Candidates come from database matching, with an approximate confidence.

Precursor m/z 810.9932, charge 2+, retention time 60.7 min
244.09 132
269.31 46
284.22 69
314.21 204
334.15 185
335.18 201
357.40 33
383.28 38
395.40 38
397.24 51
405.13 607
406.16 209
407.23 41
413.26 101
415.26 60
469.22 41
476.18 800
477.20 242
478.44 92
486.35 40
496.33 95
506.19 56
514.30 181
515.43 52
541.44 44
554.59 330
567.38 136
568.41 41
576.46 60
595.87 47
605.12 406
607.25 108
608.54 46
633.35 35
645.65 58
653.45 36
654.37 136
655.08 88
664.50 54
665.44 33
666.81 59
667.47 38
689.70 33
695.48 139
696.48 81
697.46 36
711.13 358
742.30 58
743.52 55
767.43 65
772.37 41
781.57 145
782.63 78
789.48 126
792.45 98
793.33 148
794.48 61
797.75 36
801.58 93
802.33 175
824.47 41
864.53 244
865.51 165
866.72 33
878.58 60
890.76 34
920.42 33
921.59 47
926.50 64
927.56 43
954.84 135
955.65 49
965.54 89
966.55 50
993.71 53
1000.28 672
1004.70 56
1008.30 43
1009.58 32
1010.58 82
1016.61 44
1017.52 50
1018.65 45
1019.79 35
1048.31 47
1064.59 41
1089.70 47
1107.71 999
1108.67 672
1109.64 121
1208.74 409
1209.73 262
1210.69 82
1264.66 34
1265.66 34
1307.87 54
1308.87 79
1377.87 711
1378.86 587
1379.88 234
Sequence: SLLVTPWEKPLIPK (0.99)
Modifications: none
Formula: C79H129N17O19
Matched intensity: 48%
Neutral mass: 1619.972 Da
Stretches of unproven order: S1-L2, P10-L11, P13-K14
Fragment annotation: 1107.71 y9 | 1377.87 b12 | 1108.67 y9 M+1 | 1378.86 b12 M+1 | 1208.74 y10 | 605.12 y10^2+ | 711.13 y12^2+ | 554.59 y9^2+ | 1209.73 y10 M+1 | 314.21 b3 | 514.30 b5 | 802.33 p-18^2+ | 695.48 y6 | 567.38 y5 | 654.37 y11^2+ | 244.09 y2 | 413.26 b4 | 496.33 b5-18 | 1010.58 y8 | 696.48 y6 M+1 | 926.50 b8 | 1307.87 y11 | 515.43 b5 M+1 | 1089.70 y9-18 | 927.56 b8 M+1 | 824.47 y7 | 568.41 y5 M+1 | 486.35 a5 | 395.40 b4-18 | 1264.66 b11 | 357.40 y3

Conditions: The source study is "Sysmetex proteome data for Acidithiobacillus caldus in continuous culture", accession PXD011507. Species: Acidithiobacillus caldus. Reference proteome of the acidophilic sulfur-oxidising bacterium Acidithiobacillus caldus grown axenically in continuous culture, part of a biomining project studying planktonic and biofilm cells of single and mixed acidophile cultures on chalcopyrite. Proteolytic enzyme: trypsin. Acquisition: CID on LTQ Orbitrap Elite. Expect fragment mass errors of up to 0.5 m/z.